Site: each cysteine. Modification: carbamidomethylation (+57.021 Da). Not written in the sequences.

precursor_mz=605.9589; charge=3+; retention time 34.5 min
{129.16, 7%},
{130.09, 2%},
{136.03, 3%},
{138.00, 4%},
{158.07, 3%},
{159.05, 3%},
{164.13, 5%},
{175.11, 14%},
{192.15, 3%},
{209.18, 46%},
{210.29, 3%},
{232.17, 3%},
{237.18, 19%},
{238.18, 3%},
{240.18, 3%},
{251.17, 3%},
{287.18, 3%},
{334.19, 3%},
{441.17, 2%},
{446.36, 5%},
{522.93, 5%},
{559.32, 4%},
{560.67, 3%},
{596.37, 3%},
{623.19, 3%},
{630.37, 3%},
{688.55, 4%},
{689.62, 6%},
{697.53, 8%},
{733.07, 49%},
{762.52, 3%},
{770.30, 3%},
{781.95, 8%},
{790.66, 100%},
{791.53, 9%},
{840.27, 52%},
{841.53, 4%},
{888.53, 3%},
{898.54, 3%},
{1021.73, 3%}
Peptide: HVDAGYERAEEIAAER
Estimated probability: 0.99
PTMs: none | Molecular formula: C76H118N24O28 | Calculated mass: 1814.8547 Da | Intensity explained: 77% | Bond coverage: 9 of 15 | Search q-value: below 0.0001 | Source protein: Urocanate hydratase (hutU, A0QRN3) | Location: 527-542
Annotated peaks: y1 +R 175.11, y4 +AAE 446.36, y5 +I 559.32, y8 +AEE 888.53, y9 2+ +R 522.93, y12 2+ +GYE 697.53, y13 2+ +A 733.07, y14 2+ +D 790.66, y15 2+ +V 840.27, b2 +HV 237.18, y1-NH3 158.07, y2-NH3 287.18, a2 209.18, Y immonium 136.03

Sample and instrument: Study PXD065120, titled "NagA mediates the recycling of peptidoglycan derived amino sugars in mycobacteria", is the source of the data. The origin of the sample is Mycolicibacterium smegmatis. The sample: material: whole cells; medium: Middlebrook 7H9; time: mid-exponential phase (OD600 0.8); genotype: wild type. Protease used: trypsin. Instrument = Orbitrap Fusion. Fragments were measured at unit resolution, so match them within 0.5 m/z.